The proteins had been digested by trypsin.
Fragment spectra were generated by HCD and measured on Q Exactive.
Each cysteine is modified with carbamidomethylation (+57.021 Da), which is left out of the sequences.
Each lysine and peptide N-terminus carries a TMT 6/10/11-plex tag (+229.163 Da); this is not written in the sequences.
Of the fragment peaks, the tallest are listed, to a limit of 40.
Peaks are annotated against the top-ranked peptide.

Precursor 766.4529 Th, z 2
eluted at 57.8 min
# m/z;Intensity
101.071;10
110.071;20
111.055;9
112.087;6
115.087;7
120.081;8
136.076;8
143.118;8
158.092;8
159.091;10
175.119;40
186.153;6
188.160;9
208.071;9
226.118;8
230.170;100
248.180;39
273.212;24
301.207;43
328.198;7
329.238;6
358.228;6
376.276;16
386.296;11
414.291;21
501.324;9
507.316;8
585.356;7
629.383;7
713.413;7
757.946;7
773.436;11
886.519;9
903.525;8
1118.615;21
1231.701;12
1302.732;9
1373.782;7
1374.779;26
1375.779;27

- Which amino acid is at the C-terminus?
  It is arginine (R).

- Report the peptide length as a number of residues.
  Peptide length = 13 residues.

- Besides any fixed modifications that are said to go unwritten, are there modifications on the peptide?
  No, nothing to report.

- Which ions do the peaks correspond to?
  175.12: y(1); 903.53: y(9); 1118.62: y(11); 1231.70: y(12); 301.21: b(1); 414.29: b(2); 501.32: b(3); 629.38: b(4); 773.44: b(6); 886.52: b(7); 158.09: y(1)-17; 328.20: y(3)-17; 273.21: a(1); 386.30: a(2); 757.95: p-17^2+; 101.07: Q immonium; 112.09: R-17 immonium; 230.17: cleaved tag

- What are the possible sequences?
  AISQSGLTSIGIR [confident]